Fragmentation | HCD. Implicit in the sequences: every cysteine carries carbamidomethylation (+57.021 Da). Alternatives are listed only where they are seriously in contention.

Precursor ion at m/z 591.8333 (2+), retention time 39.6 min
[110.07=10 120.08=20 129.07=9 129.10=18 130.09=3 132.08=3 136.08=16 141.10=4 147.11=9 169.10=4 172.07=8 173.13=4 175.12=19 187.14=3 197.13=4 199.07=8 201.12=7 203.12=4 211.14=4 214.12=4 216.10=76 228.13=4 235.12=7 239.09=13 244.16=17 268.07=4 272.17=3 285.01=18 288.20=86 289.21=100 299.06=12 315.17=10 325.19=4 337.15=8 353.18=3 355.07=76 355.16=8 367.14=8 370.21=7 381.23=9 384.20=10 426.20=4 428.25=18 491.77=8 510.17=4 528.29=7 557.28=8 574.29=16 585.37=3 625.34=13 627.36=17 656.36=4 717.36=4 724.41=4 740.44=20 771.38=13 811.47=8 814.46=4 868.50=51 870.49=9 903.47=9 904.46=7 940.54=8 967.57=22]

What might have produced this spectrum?
1. TNVGAIVFHPK: firm, 99%

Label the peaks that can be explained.
110.07 -> imm. H | 120.08 -> imm. F | 129.10 -> y1-H2O | 130.09 -> y1-NH3 | 147.11 -> y1 | 199.07 -> b2-NH3 | 216.10 -> b2 | 228.13 -> internal VGA | 244.16 -> y2 | 315.17 -> b3 | 355.16 -> b4-NH3 | 381.23 -> y3 | 384.20 -> internal VFH | 426.20 -> b5-NH3 | 528.29 -> y4 | 627.36 -> y5 | 740.44 -> y6 | 811.47 -> y7 | 868.50 -> y8 | 967.57 -> y9